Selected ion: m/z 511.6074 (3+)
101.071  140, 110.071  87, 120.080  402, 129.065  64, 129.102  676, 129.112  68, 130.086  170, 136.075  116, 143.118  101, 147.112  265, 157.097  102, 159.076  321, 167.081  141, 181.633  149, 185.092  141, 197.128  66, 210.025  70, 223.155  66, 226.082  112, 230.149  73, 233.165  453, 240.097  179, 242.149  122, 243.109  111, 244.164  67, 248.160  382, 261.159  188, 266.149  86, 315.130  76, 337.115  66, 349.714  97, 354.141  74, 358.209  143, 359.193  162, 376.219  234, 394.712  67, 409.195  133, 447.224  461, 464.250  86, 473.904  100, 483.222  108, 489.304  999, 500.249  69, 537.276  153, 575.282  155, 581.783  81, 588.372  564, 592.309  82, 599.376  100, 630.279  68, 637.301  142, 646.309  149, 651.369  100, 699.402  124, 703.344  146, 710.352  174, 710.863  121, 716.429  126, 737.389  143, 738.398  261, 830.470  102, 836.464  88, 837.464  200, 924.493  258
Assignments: [(147.112, "y1"), (248.160, "y2"), (376.219, "y3"), (489.304, "y4"), (588.372, "y5"), (716.429, "y6"), (830.470, "y7"), (261.159, "b2"), (447.224, "b3"), (575.282, "b4"), (703.344, "b5"), (129.102, "y1-H2O"), (130.086, "y1-NH3"), (230.149, "y2-H2O"), (358.209, "y3-H2O"), (359.193, "y3-NH3"), (699.402, "y6-NH3"), (349.714, "y6-H2O²⁺"), (233.165, "a2"), (242.149, "internal LQ"), (243.109, "internal QN"), (315.130, "internal E[Carbamidomethyl]Q"), (101.071, "imm(Q)"), (120.080, "imm(F)")]
What it could be:
#1 FLE[Carbamidomethyl]QQNQVLQTK - 0.50
#2 [Carbamidomethyl]-FLEQQNQVLQTK - 0.35
The peaks do not settle the modification site.
Measured neutral mass: 1531.800 Da

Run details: Origin (species): Mus musculus. Experimental condition: material: keratinocytes; genotype: Cre-inducible TurboID-MAP3K1 transgenic. Digest: trypsin. Setup: Orbitrap Eclipse, HCD.